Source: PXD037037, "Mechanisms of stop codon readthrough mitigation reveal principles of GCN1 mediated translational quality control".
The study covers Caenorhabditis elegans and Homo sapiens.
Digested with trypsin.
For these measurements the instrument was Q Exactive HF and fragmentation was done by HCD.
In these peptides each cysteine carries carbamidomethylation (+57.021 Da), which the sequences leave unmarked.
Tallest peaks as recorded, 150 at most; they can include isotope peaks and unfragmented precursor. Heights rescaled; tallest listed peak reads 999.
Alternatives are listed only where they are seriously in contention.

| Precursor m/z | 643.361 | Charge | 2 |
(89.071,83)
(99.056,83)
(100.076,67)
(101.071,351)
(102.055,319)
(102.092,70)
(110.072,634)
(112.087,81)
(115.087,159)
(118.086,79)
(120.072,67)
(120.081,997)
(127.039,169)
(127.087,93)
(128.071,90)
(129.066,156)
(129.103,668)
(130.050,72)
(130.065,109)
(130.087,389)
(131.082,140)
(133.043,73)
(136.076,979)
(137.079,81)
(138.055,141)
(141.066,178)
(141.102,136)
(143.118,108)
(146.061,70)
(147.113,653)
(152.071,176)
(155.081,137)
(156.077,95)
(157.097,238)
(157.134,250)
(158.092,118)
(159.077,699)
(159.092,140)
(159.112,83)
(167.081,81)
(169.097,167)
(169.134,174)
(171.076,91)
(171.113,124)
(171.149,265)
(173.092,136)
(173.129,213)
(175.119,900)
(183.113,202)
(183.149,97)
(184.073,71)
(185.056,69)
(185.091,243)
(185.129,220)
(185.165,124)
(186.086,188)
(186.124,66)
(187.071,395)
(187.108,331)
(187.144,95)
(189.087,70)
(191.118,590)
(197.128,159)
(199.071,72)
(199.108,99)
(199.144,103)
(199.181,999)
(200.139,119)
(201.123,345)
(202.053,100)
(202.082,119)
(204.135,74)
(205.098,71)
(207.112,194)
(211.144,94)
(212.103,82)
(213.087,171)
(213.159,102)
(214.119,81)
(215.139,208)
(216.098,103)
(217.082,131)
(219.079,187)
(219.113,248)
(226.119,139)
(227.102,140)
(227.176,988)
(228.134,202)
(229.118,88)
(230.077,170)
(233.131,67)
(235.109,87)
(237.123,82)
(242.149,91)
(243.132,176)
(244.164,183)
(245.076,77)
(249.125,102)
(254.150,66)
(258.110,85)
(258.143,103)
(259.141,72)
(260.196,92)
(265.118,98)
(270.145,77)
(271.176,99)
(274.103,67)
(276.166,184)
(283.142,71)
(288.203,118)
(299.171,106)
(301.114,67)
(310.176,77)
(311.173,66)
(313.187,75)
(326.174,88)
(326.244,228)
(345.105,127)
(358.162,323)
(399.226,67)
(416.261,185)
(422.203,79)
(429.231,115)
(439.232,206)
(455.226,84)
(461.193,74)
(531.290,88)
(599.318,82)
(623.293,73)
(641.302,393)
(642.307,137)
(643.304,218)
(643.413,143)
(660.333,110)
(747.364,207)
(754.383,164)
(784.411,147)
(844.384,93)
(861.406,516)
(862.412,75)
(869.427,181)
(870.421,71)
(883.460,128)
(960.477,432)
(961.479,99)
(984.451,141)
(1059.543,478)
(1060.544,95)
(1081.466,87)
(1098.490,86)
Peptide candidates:
- LIVVNSEDQLR, confident, 99%
Molecular formula: C55H96N16O19
Calculated mass: 1284.7038 Da
Share of listed intensity explained: 24%
Bond coverage: 9 of 10
Species: Caenorhabditis elegans
Matched peaks: immonium Q = 101.07 | immonium E = 102.06 | immonium R-NH3 = 112.09 | y1-NH3+ = 158.09 | y1+ = 175.12 | a2+ = 199.18 | b2+ = 227.18 | y2-NH3+ = 271.18 | y2+ = 288.20 | int. VVN = 313.19 | b3+ = 326.24 | y3+ = 416.26 | y7-H2O++ = 422.20 | y4+ = 531.29 | y5+ = 660.33 | y6+ = 747.36 | y7-NH3+ = 844.38 | y7+ = 861.41 | y7+ iso1 = 862.41 | y8+ = 960.48 | y8+ iso1 = 961.48 | y9+ = 1059.54 | y9+ iso1 = 1060.54